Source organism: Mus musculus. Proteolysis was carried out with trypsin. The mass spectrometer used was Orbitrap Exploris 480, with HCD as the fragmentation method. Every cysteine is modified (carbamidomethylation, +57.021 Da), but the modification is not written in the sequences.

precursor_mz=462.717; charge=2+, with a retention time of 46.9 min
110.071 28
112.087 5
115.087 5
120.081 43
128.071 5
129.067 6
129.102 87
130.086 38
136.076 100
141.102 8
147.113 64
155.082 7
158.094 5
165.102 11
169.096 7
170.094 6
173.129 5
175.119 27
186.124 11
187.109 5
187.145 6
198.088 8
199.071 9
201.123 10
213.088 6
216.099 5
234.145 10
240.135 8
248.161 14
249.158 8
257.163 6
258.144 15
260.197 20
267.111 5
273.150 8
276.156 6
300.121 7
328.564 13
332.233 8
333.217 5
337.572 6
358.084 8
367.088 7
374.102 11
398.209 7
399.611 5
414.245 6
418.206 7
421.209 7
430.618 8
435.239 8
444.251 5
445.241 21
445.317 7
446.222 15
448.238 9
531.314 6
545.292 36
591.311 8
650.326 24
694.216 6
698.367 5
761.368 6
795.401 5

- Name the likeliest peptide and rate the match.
  ESYPDSVK [secure, 99%]

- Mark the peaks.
  147.113 y1+ | 333.217 y3+ | 448.238 y4+ | 545.292 y5+ | 273.150 y5++ | 129.102 y1-H2O+ | 130.086 y1-NH3+ | 199.071 b2-H2O+ | 300.121 internal PDS | 136.076 imm(Y)

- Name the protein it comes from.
  Non-structural maintenance of chromosomes element 1 homolog (Nsmce1, Q9D720), residues 182 to 189.

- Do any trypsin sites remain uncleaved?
  No missed cleavages.